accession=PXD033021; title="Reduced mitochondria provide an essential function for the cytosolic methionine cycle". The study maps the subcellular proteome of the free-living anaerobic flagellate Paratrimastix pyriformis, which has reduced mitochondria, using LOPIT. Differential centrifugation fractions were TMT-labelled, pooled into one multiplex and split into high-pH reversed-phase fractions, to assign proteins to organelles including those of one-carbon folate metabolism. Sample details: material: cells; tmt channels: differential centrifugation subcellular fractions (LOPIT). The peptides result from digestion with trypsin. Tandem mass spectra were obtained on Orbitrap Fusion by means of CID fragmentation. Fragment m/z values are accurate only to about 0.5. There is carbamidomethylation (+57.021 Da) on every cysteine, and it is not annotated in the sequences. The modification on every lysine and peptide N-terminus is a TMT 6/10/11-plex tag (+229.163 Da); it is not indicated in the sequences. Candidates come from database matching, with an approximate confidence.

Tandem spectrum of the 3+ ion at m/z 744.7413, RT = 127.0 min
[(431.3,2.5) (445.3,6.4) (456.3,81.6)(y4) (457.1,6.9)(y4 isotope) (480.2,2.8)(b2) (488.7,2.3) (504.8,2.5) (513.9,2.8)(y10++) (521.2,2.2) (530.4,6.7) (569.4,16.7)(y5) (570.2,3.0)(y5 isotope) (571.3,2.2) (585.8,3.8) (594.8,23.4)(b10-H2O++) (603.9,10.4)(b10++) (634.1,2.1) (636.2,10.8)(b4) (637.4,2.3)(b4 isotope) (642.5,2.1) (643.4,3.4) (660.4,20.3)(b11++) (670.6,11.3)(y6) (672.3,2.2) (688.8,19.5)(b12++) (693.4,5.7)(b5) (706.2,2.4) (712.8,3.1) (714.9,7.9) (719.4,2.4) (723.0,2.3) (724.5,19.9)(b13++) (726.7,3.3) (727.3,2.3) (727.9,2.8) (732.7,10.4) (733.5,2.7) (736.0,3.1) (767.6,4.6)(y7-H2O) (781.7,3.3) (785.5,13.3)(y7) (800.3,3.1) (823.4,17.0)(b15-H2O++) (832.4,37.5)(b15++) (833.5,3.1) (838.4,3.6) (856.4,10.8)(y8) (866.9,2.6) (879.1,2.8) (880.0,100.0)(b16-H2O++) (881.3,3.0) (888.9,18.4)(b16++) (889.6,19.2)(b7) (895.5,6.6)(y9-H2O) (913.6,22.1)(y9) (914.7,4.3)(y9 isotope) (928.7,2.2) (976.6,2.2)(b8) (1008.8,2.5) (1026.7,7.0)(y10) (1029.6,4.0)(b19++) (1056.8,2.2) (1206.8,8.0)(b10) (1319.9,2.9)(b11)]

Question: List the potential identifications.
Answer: SYGVGPVSTELGADTLPLAR
Confidence: firm, 99%

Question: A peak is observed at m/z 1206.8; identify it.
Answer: The ion b10 gives the peak at m/z 1206.8; it corresponds to the first 10 residues (SYGVGPVSTE), charge 1+.

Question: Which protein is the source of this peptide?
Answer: Uncharacterized protein (PAPYR_7754, A0ABQ8UJF6), residues 53 to 72 (shared; other genes: 3).

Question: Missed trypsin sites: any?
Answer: No missed sites.

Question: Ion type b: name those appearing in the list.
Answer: b2, b4, b5, b7, b8, b10, b11, b12, b13, b15, b16 and b19.